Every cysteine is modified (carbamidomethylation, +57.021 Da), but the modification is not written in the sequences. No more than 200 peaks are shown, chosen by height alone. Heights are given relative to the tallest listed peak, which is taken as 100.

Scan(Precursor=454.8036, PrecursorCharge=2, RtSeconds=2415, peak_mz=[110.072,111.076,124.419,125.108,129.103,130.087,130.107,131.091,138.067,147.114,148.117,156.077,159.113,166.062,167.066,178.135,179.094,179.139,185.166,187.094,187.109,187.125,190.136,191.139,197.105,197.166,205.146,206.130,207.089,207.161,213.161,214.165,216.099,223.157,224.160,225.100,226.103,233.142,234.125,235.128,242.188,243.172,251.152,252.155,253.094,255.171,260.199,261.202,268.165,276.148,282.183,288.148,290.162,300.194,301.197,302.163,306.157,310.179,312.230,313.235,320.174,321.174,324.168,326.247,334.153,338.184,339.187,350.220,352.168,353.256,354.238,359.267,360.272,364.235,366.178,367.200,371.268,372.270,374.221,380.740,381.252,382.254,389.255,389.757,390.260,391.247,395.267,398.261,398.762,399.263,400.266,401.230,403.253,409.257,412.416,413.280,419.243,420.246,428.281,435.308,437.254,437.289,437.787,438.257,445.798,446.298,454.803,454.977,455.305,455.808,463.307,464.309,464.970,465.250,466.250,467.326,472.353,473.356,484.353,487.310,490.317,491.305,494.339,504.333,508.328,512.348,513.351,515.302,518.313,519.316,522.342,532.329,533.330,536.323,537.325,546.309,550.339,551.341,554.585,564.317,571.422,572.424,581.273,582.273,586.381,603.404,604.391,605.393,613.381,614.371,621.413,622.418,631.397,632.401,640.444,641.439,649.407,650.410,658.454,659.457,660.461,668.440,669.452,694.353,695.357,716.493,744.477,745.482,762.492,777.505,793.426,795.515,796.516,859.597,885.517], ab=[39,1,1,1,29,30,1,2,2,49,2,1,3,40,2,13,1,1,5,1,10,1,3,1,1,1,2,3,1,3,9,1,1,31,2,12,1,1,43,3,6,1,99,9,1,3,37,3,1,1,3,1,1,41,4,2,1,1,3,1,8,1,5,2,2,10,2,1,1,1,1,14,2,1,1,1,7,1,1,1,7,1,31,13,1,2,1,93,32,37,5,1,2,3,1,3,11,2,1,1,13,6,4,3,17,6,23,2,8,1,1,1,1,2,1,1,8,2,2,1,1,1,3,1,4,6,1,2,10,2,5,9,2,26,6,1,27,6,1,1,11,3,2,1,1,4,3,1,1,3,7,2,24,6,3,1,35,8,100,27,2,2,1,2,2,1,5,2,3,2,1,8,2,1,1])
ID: LHSVLVIK (firm, 99%)
Mods: none | Theoretical neutral mass: 907.5855 Da | Intensity explained: 80% | Backbone bonds with an ion: 7 of 7 | Source protein: Ran-binding protein 6 (RANBP6, O60518) | Organism: Homo sapiens | Order not fixed by the main ion series: none
Interpreted peaks:
  110.072 imm. H
  111.076 imm. H 13C
  129.103 y1-H2O
  130.087 y1-NH3
  130.107 y1-H2O 13C
  131.091 y1-NH3 13C
  147.114 y1
  148.117 y1 13C
  159.113 int SV-CO
  185.166 int VL-CO
  187.109 int SV
  197.105 int HS-CO
  207.089 int HS-H2O
  213.161 int VL
  214.165 int VL 13C
  223.157 a2
  224.160 a2 13C
  225.100 int HS
  226.103 int HS 13C
  233.142 b2-H2O
  242.188 y2-H2O
  243.172 y2-NH3
  251.152 b2
  252.155 b2 13C
  260.199 y2
  261.202 y2 13C
  282.183 int SVL-H2O
  300.194 int SVL
  301.197 int SVL 13C
  306.157 int HSV-H2O
  312.230 int VLV
  313.235 int VLV 13C
  320.174 b3-H2O
  321.174 b3-H2O 13C
  324.168 int HSV
  326.247 int LVI
  338.184 b3
  339.187 b3 13C
  359.267 y3
  360.272 y3 13C
  389.255 y7-H2O^2
  389.757 y7-H2O^2 13C
  390.260 y7-H2O^2 13C2
  398.261 y7^2
  398.762 y7^2 13C
  399.263 int SVLV
  400.266 int SVLV 13C
  409.257 a4
  419.243 b4-H2O
  420.246 b4-H2O 13C
  437.254 b4
  438.257 b4 13C
  445.798 precursor-H2O^2
  446.298 precursor-H2O^2 13C
  454.803 precursor^2
  455.305 precursor^2 13C
  455.808 precursor^2 13C2
  472.353 y4
  473.356 y4 13C
  522.342 a5
  532.329 b5-H2O
  533.330 b5-H2O 13C
  550.339 b5
  551.341 b5 13C
  571.422 y5
  572.424 y5 13C
  621.413 a6
  622.418 a6 13C
  631.397 b6-H2O
  632.401 b6-H2O 13C
  640.444 y6-H2O
  649.407 b6
  650.410 b6 13C
  658.454 y6
  659.457 y6 13C
  660.461 y6 13C2
  744.477 b7-H2O
  745.482 b7-H2O 13C
  762.492 b7
  777.505 y7-H2O
  795.515 y7
  796.516 y7 13C

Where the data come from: This sample is of Homo sapiens origin. The spectra were recorded with HCD fragmentation.